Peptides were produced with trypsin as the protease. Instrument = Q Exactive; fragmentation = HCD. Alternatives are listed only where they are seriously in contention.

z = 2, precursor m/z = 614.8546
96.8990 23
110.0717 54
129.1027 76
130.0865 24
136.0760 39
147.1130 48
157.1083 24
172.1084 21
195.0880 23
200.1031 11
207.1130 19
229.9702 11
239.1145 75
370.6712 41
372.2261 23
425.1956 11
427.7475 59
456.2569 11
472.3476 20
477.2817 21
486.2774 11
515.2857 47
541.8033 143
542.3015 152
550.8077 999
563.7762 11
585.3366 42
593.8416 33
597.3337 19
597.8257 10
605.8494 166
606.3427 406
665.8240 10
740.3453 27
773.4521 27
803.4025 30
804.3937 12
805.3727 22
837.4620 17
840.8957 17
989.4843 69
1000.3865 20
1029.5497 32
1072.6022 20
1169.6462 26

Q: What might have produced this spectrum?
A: RAVERLEVEK
P(correct): 0.99

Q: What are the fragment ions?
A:
ion	m/z
y1-H2O	129.1027
y1-NH3	130.0865
y1	147.1130
b7 2+	427.7475
b4	456.2569
b8 2+	477.2817
b9 2+	541.8033
b9 2+ 13C	542.3015
parent-H2O 2+	605.8494
parent-NH3 2+	606.3427
y6	773.4521
b7-NH3	837.4620
y9	1072.6022